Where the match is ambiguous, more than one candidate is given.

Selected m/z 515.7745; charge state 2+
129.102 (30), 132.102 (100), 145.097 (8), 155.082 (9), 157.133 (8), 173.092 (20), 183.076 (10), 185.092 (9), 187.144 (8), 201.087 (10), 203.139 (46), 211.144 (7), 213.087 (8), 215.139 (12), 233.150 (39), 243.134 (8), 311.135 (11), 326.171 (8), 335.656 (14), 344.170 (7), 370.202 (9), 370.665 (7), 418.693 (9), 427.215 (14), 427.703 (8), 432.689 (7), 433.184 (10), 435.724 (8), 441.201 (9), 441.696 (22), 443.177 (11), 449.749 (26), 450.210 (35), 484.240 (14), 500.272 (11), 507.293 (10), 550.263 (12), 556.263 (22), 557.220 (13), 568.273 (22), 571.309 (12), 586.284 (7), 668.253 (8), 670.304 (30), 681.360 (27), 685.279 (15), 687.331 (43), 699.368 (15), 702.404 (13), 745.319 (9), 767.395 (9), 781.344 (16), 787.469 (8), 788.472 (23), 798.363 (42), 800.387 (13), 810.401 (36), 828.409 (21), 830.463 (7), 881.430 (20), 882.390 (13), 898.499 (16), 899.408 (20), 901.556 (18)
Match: EAQKELEAL 0.99
Modifications: none; Chemical formula: C44H75N11O17; Precursor error: +0.2 ppm; Matched intensity: 35%; Backbone bonds with an ion: 6 of 8; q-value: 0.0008; Observed mass: 1029.534 Da; Residues the ladder does not order: E1-A2, K4-E5
Ion assignments:
132.102 y1
203.139 y2
702.404 y6
830.463 y7
201.087 b2
586.284 b5
699.368 b6
828.409 b7
183.076 b2-18
311.135 b3-18
568.273 b5-18
681.360 b6-18
810.401 b7-18
881.430 b8-18
173.092 a2
500.272 int. KELE

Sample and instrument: Derived from Homo sapiens. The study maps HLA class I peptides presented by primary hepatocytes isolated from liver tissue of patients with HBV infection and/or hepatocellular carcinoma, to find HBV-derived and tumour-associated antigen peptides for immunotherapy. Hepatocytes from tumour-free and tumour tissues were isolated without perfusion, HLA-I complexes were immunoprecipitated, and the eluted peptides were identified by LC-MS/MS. The sample: extract: HLA-I bound peptides (immunoprecipitation). No enzymatic digestion preceded the measurement of these peptides. Instrument: Orbitrap Fusion Lumos (fragmentation by HCD).